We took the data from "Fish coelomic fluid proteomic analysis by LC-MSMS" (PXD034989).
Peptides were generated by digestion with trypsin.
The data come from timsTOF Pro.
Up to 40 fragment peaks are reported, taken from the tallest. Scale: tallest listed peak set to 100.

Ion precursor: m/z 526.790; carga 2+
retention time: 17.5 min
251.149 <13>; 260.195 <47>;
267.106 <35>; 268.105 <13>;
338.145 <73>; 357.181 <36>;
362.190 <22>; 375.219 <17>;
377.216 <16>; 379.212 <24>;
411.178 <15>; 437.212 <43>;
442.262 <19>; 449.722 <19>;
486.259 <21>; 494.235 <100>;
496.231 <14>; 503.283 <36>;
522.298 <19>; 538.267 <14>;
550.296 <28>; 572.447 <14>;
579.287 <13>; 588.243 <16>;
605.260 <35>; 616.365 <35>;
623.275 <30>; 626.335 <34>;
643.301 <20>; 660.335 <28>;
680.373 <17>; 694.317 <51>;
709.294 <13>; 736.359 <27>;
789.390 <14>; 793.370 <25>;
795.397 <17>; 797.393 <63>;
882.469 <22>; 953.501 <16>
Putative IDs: {"VAEHLQDLK": 0.99}
Intensity explained: 47%; Bond coverage: 7 of 8; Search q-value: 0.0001; Neutral mass: 1051.565 Da; Order taken from the database: L8-K9
Peak labels: {"y2+": 260.20, "internal AEH": 338.15, "y3+": 375.22, "y6++": 377.22, "b4+": 437.21, "y4-NH3+": 486.26, "internal HLQD": 494.24, "y4+": 503.28, "a5+": 522.30, "b5+": 550.30, "y5+": 616.37, "b6-H2O+": 660.34, "b7+": 793.37, "y7+": 882.47, "y8+": 953.50}